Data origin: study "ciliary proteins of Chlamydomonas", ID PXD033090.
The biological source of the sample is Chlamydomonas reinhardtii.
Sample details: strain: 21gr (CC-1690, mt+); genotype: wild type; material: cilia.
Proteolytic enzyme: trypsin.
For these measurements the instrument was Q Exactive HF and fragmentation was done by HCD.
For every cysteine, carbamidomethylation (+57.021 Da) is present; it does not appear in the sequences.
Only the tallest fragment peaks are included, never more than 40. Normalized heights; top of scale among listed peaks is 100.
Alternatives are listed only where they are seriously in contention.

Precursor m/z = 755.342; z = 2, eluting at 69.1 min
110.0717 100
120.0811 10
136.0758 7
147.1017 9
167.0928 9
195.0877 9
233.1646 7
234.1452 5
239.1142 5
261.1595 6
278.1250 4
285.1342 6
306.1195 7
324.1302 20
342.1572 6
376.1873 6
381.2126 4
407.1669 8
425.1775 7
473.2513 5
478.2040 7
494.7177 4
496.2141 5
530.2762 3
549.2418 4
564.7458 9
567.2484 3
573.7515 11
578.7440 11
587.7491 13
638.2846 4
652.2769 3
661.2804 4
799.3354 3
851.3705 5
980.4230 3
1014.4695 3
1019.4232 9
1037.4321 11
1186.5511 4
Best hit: EGHTAASYYGHFLG (99%)
Mods: none | Formula: C69H92N18O21 | Share of listed intensity explained: 82% | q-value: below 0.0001 | Protein match: Uncharacterized protein (CHLRE_06g283100v5, A8J250) | Organism: Chlamydomonas reinhardtii | Observed mass: 1508.669 Da
Explained peaks: 473.2513 is y4, 530.2762 is y5, 1014.4695 is y9, 1186.5511 is y11, 324.1302 is b3, 425.1775 is b4, 496.2141 is b5, 567.2484 is b6, 1037.4321 is b10, 587.7491 is b11^2, 661.2804 is b12^2, 306.1195 is b3-H2O, 407.1669 is b4-H2O, 478.2040 is b5-H2O, 549.2418 is b6-H2O, 799.3354 is b8-H2O, 1019.4232 is b10-H2O, 578.7440 is b11-H2O^2, 652.2769 is b12-H2O^2, 167.0928 is internal GH-CO, 195.0877 is internal GH, 233.1646 is internal FL-CO, 239.1142 is internal HT, 261.1595 is internal FL, 285.1342 is internal HF, 342.1572 is internal GHF, 110.0717 is immonium H, 120.0811 is immonium F, 136.0758 is immonium Y